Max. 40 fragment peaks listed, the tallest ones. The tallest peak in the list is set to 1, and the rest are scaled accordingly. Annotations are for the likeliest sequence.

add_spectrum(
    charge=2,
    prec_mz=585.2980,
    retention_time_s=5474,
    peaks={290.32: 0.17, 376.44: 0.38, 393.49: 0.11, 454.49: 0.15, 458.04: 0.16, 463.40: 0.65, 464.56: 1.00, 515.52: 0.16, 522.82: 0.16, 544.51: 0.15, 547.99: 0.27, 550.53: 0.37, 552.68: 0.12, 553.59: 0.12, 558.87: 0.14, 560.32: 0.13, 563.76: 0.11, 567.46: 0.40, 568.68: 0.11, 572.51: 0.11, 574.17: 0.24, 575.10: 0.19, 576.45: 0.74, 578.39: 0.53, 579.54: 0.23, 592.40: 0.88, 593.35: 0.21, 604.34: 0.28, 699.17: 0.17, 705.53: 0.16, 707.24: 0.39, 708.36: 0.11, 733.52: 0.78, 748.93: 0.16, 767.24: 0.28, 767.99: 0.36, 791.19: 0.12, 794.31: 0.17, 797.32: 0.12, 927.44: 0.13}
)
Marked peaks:
376.44: y1 +K[TMT6plex]
463.40: y2 +S
592.40: y3 +E
705.53: y4 +I
454.49: y6 2+ +SD
578.39: b5
707.24: b6 +E
794.31: b7 +S
560.32: b5-H2O
576.45: prec-H2O 2+
579.54: b5 iso1
593.35: y3 iso1
708.36: b6 iso1
Possible identities: {"DFSDIESK[TMT6plex]": 0.99}
Mods: a TMT 6/10/11-plex tag on K8
Molecular formula: C48[13C]4H81N10[15N]O19
Calculated mass: 1168.5815 Da
Precursor error: -0.0 ppm
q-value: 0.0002
Source protein: Lipoprotein lipase (Lpl, P11152)
Residues: 33-40

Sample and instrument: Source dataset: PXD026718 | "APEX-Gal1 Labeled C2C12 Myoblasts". The sample was prepared from Mus musculus. Recorded for this sample: strain: C2C12; material: myoblast cells; treatment: APEX-galectin-1 proximity labeling; extract: streptavidin enrichment of biotinylated proteins. Proteins were digested with trypsin. Instrument and fragmentation method: Orbitrap Fusion, CID. Fragment masses are of low resolution, good to about 0.5 m/z.